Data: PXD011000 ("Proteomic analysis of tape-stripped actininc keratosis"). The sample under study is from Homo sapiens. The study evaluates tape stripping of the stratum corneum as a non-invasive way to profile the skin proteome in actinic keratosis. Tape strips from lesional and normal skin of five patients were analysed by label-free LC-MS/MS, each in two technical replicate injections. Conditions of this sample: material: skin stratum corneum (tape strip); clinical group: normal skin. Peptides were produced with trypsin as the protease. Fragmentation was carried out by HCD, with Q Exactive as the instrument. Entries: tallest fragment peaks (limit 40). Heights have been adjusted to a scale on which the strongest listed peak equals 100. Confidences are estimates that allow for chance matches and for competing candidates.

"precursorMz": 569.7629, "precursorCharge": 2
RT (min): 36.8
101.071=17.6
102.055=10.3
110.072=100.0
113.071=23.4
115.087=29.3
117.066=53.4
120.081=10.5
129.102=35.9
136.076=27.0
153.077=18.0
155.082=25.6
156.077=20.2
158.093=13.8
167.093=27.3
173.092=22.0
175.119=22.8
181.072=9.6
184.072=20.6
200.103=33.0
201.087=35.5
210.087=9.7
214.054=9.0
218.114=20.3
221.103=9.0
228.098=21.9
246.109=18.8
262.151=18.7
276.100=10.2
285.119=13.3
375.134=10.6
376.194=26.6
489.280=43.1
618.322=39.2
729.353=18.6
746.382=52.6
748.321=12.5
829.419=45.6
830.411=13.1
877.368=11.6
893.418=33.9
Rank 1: (+57.02)-STM(+15.99)QELNSR (prob. 70%) or another sequence or form (prob. 30%)
Marked peaks: 101.071 (immonium Q), 102.055 (immonium E), 117.066 (a1), 158.093 (y1-NH3), 175.119 (y1), 218.114 (a2), 228.098 (b2-H2O), 246.109 (b2), 262.151 (y2), 276.100 (internal M(+15.99)Q), 375.134 (b3-H2O), 376.194 (y3), 489.280 (y4), 618.322 (y5), 729.353 (y6-NH3), 746.382 (y6), 829.419 (y7-CH4SO), 877.368 (b7), 893.418 (y7)